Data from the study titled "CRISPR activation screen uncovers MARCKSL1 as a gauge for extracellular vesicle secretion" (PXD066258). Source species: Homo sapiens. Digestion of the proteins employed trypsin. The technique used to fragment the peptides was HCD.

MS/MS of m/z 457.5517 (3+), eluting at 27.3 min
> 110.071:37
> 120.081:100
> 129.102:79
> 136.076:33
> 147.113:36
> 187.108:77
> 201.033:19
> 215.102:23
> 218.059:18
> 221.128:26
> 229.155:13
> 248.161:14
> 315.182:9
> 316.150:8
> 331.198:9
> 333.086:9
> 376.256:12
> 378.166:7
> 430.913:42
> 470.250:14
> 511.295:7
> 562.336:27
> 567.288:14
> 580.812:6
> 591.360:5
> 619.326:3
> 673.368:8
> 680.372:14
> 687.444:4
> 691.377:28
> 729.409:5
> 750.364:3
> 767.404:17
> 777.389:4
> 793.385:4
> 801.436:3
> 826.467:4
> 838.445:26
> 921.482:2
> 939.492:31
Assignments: y1 = 147.113, y2 = 248.161, y3 = 376.256, y4 = 562.336, y5 = 691.377, y6 = 838.445, y7 = 939.492, y7++ = 470.250, b2 = 218.059, b3 = 333.086, y1-H2O = 129.102, y5-H2O = 673.368, y7-H2O = 921.482, internal-DV-CO = 187.108, internal-DV = 215.102, internal-WK = 315.182, internal-DVT = 316.150, internal-TFE = 378.166, imm(F) = 120.081
Candidates, best first: {"GC[Carbamidomethyl]DVTFEWKTK": 0.99}
Chemical formula: C61H91N15O19S
Precursor error: -0.3 ppm
Explained intensity: 66%
Bonds covered: 9 of 10
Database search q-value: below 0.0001
Organism: Homo sapiens